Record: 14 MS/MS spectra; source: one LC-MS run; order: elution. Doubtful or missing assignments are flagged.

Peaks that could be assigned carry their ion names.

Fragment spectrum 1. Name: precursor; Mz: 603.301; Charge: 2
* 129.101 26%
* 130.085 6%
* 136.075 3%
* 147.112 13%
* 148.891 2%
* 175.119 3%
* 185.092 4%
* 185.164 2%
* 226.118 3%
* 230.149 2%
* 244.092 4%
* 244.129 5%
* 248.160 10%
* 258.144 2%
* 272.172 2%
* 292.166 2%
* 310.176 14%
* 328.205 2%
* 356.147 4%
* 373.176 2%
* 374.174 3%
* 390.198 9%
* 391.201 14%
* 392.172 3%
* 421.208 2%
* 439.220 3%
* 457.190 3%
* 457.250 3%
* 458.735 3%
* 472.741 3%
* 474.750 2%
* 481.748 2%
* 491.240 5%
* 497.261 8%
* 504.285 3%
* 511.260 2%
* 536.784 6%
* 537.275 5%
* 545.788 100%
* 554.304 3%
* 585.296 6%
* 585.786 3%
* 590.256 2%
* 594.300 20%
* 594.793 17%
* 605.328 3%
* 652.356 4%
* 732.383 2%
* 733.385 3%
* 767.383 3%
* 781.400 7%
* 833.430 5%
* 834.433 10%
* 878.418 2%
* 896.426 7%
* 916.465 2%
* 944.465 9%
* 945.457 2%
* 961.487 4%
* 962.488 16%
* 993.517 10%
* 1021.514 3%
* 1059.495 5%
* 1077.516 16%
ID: unidentified
Precursor neutral mass: 1204.587 Da

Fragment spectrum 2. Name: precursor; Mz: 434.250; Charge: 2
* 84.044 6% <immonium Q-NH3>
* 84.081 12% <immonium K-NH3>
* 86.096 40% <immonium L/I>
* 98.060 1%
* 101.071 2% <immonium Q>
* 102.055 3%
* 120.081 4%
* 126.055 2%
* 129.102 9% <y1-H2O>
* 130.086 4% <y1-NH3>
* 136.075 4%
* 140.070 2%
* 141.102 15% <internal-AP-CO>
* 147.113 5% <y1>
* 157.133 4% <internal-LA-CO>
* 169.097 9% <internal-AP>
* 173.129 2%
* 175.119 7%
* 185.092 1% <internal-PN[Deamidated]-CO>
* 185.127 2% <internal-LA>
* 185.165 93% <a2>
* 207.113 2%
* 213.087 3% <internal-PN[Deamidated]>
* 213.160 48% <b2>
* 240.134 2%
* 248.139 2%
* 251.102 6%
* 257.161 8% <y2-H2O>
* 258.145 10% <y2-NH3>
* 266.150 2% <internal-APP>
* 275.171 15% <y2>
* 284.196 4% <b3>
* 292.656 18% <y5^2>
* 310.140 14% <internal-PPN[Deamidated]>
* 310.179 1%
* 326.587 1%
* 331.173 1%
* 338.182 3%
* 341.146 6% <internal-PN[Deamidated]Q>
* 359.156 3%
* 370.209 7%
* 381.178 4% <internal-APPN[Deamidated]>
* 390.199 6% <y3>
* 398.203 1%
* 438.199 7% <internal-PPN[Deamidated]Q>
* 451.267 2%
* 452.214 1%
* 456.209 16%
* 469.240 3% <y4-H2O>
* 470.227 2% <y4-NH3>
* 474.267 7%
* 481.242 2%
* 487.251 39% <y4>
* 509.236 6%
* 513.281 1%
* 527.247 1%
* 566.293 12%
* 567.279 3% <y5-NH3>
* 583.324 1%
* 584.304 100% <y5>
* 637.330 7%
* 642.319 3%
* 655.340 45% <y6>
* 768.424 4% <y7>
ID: VLAPPN[Deamidated]QK (99%)
Cleavages seen: 7 of 7; Organism: Pisum sativum; Precursor neutral mass: 866.485 Da

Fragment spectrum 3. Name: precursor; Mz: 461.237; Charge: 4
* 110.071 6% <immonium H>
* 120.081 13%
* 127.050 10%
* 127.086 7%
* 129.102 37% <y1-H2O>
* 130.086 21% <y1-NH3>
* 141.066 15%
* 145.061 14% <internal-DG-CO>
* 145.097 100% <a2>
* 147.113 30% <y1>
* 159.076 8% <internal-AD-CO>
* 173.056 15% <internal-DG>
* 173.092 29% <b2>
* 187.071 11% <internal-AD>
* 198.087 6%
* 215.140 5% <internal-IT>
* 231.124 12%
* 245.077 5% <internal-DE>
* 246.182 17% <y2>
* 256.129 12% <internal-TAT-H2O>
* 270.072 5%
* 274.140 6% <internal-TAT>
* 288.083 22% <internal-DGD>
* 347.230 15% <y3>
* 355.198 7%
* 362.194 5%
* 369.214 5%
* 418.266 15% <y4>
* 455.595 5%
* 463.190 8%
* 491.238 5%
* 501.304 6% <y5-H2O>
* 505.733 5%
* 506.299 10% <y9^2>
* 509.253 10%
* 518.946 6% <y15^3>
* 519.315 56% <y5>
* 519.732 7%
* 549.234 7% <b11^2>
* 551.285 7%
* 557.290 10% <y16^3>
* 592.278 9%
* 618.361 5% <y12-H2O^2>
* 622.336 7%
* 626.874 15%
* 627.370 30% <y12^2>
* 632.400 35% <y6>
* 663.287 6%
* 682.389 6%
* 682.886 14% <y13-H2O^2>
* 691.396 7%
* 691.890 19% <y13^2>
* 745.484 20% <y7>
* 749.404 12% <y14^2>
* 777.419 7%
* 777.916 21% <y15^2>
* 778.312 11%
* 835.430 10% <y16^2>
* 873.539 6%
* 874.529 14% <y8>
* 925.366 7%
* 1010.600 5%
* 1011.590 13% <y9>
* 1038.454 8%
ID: TADGDEGGKHQ[Deamidated]LITATVK (98%)
Cleavages seen: 14 of 17; Precursor neutral mass: 1840.919 Da

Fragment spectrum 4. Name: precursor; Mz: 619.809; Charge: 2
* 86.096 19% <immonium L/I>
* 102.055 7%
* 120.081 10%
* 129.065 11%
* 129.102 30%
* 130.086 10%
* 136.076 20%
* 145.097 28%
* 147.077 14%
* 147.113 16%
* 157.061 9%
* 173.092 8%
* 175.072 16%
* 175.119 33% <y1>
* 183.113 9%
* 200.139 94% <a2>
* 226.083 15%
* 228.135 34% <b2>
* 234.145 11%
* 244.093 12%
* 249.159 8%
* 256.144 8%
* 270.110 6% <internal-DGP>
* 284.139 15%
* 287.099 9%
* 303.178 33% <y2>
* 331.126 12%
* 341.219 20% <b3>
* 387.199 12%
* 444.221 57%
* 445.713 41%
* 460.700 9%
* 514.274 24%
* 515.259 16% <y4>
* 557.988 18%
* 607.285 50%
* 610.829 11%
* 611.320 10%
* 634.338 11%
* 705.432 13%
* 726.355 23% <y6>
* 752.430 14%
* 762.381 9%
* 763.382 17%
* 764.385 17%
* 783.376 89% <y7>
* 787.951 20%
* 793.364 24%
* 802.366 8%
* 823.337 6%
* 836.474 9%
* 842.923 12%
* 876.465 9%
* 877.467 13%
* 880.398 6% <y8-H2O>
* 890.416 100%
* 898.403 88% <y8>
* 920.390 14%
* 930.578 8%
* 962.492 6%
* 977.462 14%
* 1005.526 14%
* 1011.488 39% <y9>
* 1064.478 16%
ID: NLIDGPNPN[Deamidated]QR (55%) / NLIDGPN[Deamidated]PNQR (35%)
The site of the modification is ambiguous.
Organism: Pisum sativum; Precursor neutral mass: 1237.603 Da

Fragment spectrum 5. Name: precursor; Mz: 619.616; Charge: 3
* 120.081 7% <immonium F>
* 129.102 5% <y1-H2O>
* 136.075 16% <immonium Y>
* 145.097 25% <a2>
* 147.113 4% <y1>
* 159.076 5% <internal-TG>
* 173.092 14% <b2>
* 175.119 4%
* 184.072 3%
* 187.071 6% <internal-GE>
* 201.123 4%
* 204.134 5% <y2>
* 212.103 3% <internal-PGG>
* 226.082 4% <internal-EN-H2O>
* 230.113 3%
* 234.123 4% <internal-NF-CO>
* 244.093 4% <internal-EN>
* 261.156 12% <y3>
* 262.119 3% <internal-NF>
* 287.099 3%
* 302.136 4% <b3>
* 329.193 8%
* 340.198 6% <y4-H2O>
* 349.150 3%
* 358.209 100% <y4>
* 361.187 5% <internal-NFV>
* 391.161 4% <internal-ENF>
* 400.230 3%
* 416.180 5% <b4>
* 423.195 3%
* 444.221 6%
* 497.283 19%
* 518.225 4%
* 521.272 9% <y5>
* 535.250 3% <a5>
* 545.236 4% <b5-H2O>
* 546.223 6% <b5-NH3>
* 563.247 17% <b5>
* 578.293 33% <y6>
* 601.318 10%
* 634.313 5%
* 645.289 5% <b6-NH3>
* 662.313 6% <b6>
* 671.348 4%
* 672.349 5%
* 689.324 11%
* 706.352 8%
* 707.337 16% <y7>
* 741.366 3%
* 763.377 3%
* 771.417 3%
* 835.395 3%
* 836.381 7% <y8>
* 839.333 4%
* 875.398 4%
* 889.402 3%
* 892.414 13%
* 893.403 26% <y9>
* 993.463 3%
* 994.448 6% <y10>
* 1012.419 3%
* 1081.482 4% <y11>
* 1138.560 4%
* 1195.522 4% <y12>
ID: TAENFVNSTGEQ[Deamidated]GYPGGK (80%) / TAENFVN[Deamidated]STGEQGYPGGK (10%)
The site of the modification is ambiguous.
Precursor neutral mass: 1855.826 Da

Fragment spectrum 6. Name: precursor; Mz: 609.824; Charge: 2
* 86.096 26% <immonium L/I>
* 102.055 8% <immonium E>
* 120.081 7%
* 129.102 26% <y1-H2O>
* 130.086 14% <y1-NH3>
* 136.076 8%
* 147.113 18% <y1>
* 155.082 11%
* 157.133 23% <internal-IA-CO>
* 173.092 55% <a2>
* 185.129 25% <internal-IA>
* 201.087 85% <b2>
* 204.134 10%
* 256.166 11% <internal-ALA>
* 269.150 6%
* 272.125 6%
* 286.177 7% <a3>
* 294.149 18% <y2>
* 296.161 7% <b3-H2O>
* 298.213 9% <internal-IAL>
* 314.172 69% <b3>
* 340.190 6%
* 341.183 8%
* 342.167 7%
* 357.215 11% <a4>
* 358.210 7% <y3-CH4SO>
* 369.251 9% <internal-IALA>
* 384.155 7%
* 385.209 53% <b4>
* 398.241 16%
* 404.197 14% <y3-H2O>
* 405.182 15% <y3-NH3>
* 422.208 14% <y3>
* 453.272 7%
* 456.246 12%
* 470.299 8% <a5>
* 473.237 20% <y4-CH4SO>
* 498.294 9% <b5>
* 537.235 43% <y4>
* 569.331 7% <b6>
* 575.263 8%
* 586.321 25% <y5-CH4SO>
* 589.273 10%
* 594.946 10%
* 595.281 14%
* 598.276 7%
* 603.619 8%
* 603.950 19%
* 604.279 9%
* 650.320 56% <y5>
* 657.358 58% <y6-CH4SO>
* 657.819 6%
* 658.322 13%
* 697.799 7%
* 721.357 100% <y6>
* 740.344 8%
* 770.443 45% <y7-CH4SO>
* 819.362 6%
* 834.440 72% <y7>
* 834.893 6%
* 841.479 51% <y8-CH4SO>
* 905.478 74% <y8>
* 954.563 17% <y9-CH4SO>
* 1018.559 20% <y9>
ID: AEIALALN[Deamidated]QM[Oxidation]K (99%)
Cleavages seen: 9 of 10; Organism: Pisum sativum; Precursor neutral mass: 1217.633 Da

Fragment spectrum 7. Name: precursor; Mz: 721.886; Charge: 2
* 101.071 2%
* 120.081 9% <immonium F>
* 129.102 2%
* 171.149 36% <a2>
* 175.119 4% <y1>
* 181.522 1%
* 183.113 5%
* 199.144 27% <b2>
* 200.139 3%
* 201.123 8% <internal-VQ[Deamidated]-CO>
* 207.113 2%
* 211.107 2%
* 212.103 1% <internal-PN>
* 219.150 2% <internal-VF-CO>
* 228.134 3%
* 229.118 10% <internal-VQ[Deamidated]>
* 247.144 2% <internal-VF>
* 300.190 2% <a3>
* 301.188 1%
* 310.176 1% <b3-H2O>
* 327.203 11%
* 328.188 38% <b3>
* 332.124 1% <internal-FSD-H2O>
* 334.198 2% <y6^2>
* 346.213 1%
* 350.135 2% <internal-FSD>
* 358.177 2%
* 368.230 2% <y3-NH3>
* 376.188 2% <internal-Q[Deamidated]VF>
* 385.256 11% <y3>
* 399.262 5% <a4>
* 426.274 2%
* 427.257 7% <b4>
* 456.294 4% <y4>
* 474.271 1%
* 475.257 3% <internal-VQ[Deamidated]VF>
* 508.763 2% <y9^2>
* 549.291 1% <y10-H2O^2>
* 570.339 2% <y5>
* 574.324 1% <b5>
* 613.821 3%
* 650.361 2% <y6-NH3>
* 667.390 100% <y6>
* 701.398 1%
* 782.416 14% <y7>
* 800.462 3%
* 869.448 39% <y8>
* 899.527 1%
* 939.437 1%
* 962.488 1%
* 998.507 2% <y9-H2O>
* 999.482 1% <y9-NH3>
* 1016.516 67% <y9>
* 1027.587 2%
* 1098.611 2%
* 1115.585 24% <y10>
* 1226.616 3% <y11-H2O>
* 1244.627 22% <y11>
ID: VVQ[Deamidated]VFSDPNAPLR (99%)
Cleavages seen: 10 of 12; Organism: Pisum sativum; Precursor neutral mass: 1441.757 Da

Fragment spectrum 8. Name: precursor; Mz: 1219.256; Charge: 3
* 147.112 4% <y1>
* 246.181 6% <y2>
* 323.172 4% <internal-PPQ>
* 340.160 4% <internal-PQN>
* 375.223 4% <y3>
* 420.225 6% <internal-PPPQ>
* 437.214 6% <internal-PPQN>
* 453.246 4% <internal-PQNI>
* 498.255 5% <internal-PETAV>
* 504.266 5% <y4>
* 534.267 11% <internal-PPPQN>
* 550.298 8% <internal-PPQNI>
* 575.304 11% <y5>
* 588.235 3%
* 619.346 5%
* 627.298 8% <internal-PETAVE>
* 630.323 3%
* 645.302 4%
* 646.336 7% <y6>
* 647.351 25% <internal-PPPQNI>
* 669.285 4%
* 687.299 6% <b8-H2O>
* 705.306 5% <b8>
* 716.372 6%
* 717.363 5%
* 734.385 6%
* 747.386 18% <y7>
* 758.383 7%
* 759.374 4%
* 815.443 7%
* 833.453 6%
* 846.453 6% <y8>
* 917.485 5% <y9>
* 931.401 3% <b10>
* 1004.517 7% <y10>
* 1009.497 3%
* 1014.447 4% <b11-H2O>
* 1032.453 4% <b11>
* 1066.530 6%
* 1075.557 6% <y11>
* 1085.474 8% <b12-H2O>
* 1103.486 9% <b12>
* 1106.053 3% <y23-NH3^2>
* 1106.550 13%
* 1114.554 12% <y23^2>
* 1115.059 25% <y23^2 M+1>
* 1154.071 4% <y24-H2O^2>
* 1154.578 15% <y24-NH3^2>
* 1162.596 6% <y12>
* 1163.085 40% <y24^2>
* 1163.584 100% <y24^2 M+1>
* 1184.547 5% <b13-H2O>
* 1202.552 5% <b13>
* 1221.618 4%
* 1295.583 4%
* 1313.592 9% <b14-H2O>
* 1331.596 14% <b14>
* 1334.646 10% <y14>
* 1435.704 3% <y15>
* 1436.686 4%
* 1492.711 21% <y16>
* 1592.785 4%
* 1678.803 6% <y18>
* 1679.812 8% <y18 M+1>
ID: VSAGTSDSPETAVEPPPQNISVGTN[Deamidated]GSASAVTAAEEVK (95%)
Cleavages seen: 23 of 37; Organism: Pisum sativum; Precursor neutral mass: 3654.746 Da

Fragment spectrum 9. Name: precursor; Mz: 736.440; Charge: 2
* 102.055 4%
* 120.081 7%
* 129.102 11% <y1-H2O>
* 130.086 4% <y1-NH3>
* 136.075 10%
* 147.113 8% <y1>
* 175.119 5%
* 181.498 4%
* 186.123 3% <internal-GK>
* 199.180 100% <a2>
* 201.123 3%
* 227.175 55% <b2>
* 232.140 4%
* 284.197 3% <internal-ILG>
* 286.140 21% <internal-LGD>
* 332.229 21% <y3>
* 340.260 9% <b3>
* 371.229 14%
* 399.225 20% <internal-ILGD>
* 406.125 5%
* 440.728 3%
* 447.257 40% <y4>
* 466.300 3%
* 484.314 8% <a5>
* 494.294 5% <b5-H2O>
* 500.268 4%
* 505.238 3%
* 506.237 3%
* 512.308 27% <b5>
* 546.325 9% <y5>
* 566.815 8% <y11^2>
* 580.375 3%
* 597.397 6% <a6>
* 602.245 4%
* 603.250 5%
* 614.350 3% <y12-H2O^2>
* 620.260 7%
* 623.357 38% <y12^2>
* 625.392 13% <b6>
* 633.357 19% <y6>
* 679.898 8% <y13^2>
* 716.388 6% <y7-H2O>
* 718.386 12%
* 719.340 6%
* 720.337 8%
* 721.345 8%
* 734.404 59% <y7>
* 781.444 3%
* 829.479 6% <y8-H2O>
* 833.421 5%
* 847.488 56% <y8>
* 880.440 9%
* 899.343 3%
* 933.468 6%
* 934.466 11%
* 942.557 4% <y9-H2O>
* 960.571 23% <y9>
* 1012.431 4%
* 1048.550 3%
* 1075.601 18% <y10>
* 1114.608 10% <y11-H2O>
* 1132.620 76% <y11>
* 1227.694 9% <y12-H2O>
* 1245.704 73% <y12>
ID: LILGDIITSVN[Deamidated]GKK (99%)
Cleavages seen: 12 of 13; Organism: Pisum sativum; Precursor neutral mass: 1470.865 Da

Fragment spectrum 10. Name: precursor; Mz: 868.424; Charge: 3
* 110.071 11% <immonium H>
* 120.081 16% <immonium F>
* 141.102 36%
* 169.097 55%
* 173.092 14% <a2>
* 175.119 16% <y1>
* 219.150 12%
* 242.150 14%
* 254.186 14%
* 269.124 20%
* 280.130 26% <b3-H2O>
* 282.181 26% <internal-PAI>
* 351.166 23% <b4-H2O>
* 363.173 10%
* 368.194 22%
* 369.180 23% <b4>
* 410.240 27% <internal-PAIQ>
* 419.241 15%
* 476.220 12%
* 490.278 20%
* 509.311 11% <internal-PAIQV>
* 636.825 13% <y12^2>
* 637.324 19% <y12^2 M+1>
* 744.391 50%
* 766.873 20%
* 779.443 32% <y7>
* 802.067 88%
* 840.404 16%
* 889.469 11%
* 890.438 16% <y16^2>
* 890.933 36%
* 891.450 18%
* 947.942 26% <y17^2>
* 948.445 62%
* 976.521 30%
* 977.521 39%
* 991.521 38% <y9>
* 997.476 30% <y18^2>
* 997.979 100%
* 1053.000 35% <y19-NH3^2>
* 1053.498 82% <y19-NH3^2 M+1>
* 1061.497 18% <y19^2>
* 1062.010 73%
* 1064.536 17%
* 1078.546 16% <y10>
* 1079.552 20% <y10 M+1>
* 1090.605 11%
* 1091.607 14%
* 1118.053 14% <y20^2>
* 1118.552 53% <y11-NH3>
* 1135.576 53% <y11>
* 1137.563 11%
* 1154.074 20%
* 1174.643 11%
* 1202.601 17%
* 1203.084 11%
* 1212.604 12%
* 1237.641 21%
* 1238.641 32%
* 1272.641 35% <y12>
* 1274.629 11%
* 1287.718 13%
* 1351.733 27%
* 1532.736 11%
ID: EAPAIQVDTFC[Carbamidomethyl]VHGSPN[Deamidated]GYITGIR (85%) / another sequence or form (15%)
Cleavages seen: 11 of 23; Organism: Pisum sativum; Precursor neutral mass: 2602.250 Da

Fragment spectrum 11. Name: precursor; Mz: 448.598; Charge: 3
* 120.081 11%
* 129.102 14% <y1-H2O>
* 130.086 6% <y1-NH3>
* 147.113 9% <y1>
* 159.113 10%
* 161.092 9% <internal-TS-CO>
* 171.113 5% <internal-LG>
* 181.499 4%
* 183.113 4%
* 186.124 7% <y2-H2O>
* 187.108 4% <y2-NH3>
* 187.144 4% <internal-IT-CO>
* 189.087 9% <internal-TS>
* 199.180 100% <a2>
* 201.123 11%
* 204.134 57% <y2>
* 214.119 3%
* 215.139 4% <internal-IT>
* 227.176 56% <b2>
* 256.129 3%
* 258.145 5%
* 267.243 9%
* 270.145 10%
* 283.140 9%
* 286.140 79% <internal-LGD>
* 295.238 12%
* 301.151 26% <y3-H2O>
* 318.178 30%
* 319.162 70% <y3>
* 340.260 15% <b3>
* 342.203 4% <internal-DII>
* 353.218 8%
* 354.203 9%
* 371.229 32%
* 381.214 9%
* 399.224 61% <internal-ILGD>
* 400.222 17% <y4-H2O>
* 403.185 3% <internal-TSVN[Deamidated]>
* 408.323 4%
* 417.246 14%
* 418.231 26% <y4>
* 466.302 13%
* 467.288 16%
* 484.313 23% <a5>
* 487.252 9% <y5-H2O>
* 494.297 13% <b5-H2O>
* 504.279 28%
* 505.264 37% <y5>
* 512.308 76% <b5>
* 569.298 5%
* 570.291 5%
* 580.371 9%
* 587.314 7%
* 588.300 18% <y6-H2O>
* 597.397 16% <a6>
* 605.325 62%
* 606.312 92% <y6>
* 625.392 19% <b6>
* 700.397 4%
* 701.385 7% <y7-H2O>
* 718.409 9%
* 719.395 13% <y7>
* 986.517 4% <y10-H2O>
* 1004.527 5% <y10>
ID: LILGDIITSVN[Deamidated]GK (90%)
Cleavages seen: 10 of 12; Organism: Pisum sativum; Precursor neutral mass: 1342.772 Da

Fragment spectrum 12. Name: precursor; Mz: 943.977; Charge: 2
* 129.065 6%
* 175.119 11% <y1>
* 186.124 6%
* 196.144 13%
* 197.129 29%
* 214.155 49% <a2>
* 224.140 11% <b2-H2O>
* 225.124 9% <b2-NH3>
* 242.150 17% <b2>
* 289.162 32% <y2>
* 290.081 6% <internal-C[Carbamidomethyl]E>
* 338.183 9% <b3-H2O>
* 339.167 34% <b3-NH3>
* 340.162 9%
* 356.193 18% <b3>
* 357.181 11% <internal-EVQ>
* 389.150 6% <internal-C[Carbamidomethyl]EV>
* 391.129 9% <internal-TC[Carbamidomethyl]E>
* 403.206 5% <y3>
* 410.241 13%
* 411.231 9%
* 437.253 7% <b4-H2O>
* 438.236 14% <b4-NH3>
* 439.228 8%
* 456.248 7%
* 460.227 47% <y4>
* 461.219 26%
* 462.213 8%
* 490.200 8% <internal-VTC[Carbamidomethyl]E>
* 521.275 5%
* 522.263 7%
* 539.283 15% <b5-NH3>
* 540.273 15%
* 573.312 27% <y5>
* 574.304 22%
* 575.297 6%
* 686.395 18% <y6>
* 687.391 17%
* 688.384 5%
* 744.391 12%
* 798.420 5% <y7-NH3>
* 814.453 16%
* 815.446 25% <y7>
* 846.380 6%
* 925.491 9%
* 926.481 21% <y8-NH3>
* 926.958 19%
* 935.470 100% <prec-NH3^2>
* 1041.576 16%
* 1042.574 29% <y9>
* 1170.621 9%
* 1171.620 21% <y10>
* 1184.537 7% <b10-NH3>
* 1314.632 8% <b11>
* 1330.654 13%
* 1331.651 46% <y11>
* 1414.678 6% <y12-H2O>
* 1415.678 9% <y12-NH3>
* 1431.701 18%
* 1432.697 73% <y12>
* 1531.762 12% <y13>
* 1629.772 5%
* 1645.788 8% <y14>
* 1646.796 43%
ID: QINVTC[Carbamidomethyl]EVQQ[Deamidated]LLGNNR (50%) / QINVTC[Carbamidomethyl]EVQ[Deamidated]QLLGNNR (35%) / another sequence or form (15%)
The site of the modification is ambiguous.
Organism: Pisum sativum; Precursor neutral mass: 1885.939 Da

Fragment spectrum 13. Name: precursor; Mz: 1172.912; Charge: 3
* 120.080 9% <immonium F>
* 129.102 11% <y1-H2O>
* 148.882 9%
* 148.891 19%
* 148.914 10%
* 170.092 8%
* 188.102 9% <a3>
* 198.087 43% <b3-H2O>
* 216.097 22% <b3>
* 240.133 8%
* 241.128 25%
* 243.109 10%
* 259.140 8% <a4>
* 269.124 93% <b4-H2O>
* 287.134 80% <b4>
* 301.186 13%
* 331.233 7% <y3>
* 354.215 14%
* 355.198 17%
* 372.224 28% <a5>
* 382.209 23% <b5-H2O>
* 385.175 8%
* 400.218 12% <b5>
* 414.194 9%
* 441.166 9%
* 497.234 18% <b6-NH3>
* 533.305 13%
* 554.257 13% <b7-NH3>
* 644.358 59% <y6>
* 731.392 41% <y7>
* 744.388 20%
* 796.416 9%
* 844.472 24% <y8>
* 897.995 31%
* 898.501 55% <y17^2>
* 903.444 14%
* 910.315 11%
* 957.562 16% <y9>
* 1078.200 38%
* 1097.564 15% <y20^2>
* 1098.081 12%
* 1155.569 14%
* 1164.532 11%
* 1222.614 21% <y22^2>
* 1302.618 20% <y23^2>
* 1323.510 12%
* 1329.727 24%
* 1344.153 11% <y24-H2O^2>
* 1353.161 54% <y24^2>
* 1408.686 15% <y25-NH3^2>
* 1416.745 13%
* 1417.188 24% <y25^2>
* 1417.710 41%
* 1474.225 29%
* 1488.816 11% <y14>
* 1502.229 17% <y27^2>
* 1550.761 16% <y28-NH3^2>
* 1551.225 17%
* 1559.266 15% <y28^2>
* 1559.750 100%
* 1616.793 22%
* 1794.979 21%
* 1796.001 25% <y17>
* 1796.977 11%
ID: GGTAINGLQTC[Carbamidomethyl]SYC[Carbamidomethyl]THPPLASPFQ[Deamidated]ILSPSEAIK (55%) / another sequence or form (45%)
Precursor neutral mass: 3515.714 Da

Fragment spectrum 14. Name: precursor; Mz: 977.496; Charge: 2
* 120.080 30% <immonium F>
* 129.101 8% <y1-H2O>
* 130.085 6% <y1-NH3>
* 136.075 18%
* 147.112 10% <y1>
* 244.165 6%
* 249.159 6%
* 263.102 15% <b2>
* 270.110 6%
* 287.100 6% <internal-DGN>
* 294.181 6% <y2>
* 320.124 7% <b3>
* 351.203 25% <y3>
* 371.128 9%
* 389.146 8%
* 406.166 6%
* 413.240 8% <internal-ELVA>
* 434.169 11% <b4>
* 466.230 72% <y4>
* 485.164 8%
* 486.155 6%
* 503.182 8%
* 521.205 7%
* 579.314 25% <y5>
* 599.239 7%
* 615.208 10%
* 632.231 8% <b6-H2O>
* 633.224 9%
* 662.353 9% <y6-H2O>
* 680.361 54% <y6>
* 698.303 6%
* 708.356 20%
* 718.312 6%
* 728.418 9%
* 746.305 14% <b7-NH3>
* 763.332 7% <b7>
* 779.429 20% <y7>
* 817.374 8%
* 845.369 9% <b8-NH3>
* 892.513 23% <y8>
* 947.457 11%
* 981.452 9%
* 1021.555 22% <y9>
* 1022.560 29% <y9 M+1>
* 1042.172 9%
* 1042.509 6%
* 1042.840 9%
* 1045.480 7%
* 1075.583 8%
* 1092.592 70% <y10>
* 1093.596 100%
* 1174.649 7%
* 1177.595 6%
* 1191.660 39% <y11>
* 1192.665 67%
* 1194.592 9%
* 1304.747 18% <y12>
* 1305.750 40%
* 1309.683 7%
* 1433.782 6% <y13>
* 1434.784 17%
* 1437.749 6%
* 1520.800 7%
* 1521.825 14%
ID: FDGNSELVAELVTLN[Deamidated]GFK (99%)
Cleavages seen: 16 of 17; Organism: Pisum sativum; Precursor neutral mass: 1952.977 Da

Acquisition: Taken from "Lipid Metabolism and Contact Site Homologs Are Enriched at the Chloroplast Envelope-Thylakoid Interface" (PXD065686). The sample material stems from Lathyrus oleraceus. Pea chloroplasts were lysed, and membranes were separated on discontinuous then continuous sucrose gradients. Fractions were TCA-precipitated, gel-loaded and digested in-gel with trypsin. Peptides were run by nano-LC-MS/MS on a CSH C18 column with an Orbitrap Eclipse and searched with Mascot. The sample: material: chloroplast membrane fraction; extract: sucrose gradient membrane fraction, in-gel tryptic digest. The proteins were cleaved with trypsin. Spectra from Orbitrap Eclipse.